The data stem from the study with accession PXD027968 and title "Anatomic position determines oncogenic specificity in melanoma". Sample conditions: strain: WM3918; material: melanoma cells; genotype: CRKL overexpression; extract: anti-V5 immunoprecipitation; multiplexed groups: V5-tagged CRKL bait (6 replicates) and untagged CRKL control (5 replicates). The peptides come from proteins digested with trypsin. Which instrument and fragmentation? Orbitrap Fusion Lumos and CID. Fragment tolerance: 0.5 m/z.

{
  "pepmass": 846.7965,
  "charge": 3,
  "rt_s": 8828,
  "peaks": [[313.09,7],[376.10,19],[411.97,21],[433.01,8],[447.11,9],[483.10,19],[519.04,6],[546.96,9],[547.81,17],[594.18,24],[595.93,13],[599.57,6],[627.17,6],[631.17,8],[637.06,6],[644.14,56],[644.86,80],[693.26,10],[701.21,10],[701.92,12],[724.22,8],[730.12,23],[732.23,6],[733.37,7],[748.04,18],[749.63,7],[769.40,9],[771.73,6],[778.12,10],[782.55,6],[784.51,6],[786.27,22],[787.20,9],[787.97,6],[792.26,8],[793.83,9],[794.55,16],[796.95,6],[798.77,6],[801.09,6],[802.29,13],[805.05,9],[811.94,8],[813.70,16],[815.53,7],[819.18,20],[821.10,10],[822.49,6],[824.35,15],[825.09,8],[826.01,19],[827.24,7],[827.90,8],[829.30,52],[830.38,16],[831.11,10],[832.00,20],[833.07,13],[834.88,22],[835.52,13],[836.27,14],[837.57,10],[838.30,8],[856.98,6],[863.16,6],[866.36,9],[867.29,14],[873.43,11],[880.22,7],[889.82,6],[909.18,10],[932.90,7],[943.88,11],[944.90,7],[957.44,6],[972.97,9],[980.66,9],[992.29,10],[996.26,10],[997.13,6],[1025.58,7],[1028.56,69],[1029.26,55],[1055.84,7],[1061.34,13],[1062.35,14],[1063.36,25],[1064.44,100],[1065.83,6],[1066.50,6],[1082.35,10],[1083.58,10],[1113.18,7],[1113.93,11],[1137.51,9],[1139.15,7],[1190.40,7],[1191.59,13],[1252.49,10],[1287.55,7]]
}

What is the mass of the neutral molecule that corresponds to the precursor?
Applying (m/z − 1.00728) × 3 yields 2537.368 Da.

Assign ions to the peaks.
  376.10 y1
  802.29 y5
  595.93 y9^2+
  1287.55 y10
  644.86 y10^2+
  730.12 y12^2+
  786.27 y13^2+
  873.43 y15^2+
  909.18 y16^2+
  1028.56 y19^2+
  1064.44 y20^2+
  1113.93 y21^2+
  313.09 b3
  411.97 b4
  483.10 b5
  880.22 b10
  1137.51 b13
  771.73 b17^2+
  1025.58 b22^2+

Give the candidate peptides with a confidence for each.
(ac)-AAQVAPAAASSLGNPPPPPPSELK(tmt)
Match probability: 0.99

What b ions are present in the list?
b3, b4, b5, b10, b13, b17 and b22.

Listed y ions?
y1, y5, y9, y10, y12, y13, y15, y16, y19, y20 and y21.

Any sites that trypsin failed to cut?
Missed cleavages: none.